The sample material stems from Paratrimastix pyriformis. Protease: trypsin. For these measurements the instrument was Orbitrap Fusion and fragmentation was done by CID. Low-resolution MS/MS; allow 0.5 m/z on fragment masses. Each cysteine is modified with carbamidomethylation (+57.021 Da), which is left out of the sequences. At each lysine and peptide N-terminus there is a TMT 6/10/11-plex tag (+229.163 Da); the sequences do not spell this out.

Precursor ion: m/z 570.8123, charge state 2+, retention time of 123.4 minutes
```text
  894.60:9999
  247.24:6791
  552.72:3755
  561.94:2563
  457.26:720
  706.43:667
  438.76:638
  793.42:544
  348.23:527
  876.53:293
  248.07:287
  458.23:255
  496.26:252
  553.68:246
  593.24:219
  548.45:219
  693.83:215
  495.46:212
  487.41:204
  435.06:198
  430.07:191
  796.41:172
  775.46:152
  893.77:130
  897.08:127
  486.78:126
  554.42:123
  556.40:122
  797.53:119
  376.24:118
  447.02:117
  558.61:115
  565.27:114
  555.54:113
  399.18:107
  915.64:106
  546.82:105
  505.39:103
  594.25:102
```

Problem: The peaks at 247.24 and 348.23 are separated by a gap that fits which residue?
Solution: The step is 100.99; threonine (T) has residue mass 101.05 and matches it.

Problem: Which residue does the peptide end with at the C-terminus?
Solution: Methionine (M).

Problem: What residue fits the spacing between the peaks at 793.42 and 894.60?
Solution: They sit 101.18 apart, and that matches threonine (T) (residue mass 101.05).

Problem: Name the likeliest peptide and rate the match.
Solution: SLYLSTPM (confidence 0.99)

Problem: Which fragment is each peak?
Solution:
- y2, 247.24
- y3, 348.23
- y5, 548.45
- prec-H2O++, 561.94
- b3, 593.24
- b3 isotope, 594.25
- b4, 706.43
- b5, 793.42
- b6-H2O, 876.53
- b6, 894.60